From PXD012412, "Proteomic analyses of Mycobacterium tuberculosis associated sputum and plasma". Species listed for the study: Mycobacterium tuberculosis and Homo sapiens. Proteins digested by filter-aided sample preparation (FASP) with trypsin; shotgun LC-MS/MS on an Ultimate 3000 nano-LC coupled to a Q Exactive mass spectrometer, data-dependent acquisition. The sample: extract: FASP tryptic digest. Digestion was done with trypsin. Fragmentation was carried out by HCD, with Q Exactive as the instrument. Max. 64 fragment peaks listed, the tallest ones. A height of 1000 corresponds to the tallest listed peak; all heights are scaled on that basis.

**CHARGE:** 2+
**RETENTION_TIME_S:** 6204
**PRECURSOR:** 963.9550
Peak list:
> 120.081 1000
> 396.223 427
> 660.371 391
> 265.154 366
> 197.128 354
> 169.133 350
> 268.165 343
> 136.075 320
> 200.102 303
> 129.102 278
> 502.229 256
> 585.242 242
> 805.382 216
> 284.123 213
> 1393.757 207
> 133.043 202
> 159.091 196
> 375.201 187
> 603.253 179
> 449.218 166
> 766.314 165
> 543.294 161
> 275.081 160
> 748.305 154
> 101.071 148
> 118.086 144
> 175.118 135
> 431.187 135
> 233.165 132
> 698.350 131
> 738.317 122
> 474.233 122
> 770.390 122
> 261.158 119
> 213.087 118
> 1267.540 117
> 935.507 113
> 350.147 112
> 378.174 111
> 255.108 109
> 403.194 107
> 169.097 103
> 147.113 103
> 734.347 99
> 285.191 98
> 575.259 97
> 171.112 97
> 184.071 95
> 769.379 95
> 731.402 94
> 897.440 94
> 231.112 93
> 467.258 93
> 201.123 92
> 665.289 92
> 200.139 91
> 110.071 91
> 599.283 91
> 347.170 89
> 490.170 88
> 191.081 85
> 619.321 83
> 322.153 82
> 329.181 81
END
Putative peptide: GGC(+57.02)ASGLYPDAFAPVAQFV (high, 90%)
Modified residues: carbamidomethylation on C3
Molecular formula: C88H127N21O26S
Theoretical neutral mass: 1925.8982 Da
Explained intensity: 52%
Backbone bonds with an ion: 8 of 18
Termini: one end was not made by the enzyme
Fragment ions: 120.081: imm F, 396.223: internal-PVAQ, 660.371: y6, 265.154: y2, 268.165: internal-APV, 136.075: imm Y, 502.229: internal-PDAFA, 585.242: b7-H2O, 284.123: internal-PDA, 133.043: imm C(cam), 375.201: y3-H2O, 603.253: b7, 766.314: b8, 543.294: internal-PVAQF, 275.081: b3, 748.305: b8-H2O, 101.071: imm Q, 118.086: y1, 1267.540: b13, 575.259: a7, 731.402: y7, 599.283: internal-PDAFAP, 347.170: internal-AQF, 490.170: b6, 329.181: internal-ASGL